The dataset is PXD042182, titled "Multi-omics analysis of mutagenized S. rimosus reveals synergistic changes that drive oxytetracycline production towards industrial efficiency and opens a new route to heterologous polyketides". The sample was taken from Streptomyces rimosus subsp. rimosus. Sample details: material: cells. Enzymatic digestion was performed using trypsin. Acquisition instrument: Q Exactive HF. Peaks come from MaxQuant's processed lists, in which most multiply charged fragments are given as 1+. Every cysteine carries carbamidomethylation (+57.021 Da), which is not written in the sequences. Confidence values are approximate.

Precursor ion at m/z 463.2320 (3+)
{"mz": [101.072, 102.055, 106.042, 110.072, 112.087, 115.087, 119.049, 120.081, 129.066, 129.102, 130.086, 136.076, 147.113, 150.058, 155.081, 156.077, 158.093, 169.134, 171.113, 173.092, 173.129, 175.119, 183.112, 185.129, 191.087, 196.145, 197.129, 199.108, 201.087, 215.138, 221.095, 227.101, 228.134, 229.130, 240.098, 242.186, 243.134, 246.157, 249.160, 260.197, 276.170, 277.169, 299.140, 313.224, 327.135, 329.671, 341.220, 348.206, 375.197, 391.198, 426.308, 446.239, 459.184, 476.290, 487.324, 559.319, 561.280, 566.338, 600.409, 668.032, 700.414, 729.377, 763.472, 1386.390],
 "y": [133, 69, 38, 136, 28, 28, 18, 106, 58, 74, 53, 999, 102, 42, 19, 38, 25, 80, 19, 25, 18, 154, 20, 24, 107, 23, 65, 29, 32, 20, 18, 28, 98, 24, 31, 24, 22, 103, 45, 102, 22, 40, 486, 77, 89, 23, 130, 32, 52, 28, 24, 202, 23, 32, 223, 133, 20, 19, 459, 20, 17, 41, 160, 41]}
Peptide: GANDTLEQLAEAR
Certainty: 0.99
Also possible: nothing close
Modified residues: none; Elemental formula: C56H94N18O23; Mass error: +0.2 ppm; Intensity explained: 18%; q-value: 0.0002; Protein match: Superoxide dismutase (sodF1, A0ABY3Z643); Protein positions: 39-51; Taxon: Streptomyces rimosus; Precursor neutral mass: 1386.674 Da
Marked peaks: [(175.119, "y1"), (246.157, "y2"), (375.197, "y3"), (446.239, "y4"), (559.319, "y5"), (129.066, "b2"), (459.184, "b5"), (158.093, "y1-NH3"), (229.130, "y2-NH3"), (101.072, "a2"), (102.055, "immonium E"), (112.087, "immonium R-NH3")]